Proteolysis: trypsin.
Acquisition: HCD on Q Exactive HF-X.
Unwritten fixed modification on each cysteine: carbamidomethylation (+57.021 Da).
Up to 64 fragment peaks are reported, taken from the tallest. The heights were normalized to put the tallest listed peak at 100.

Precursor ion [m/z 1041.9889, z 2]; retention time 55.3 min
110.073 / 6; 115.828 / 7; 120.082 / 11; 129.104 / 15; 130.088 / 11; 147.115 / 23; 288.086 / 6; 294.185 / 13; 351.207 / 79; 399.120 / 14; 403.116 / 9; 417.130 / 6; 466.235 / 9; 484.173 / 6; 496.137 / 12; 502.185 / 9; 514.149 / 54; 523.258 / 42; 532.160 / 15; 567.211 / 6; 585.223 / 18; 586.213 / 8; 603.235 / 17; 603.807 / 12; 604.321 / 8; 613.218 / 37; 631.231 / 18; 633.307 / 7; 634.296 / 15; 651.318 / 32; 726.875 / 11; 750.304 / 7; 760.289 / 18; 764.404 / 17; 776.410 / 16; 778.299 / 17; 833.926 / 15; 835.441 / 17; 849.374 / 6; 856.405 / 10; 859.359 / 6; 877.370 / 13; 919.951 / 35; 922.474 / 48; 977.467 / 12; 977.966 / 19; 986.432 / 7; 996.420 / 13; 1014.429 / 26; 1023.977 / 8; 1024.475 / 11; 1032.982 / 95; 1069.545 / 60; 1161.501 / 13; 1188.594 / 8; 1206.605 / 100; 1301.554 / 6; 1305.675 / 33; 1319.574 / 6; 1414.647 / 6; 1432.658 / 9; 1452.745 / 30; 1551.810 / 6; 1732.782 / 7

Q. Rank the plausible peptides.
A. EN(deam)GDDVFVHFSAIQGDGFK
Confidence in the match: 99%

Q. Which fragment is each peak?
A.
y11	1206.605
parent-18^2	1032.982
y3	351.207
y10	1069.545
b5-18	514.149
y9	922.474
y5	523.258
b6-18	613.218
y17^2	919.951
y12	1305.675
y6	651.318
y13	1452.745
b9	1014.429
y1	147.115
y18^2 iso1	977.966
b7-18	760.289
b6	631.231
b7	778.299
a6	603.235
y7	764.404
y8	835.441
y14^2	776.410
b5	532.160
y1-18	129.104
y6-17	634.296
y15^2	833.926
b4-18	399.120
b10	1161.501
b9-18	996.420
b8	877.370
y2	294.185
y18^2	977.467
y11^2	603.807
y13^2	726.875
y1-17	130.088
immonium F	120.082
b13	1432.658
N(deam)GDD internal	403.116
y4	466.235
y11-18	1188.594
y6-18	633.307
a9	986.432
a7	750.304
b4	417.130
immonium H	110.073
b8-18	859.359
b13-18	1414.647
b12-18	1301.554
b12	1319.574
a8	849.374
N(deam)GD internal	288.086
y14	1551.810

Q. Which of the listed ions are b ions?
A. b4, b5, b6, b7, b8, b9, b10, b12 and b13.

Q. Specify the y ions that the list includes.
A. y1, y2, y3, y4, y5, y6, y7, y8, y9, y10, y11, y12, y13, y14, y15, y17 and y18.

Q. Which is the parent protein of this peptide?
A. Cold-shock protein (RAK27_16310, A0AAW9K9G6, Carnobacterium maltaromaticum), residues 21 to 39.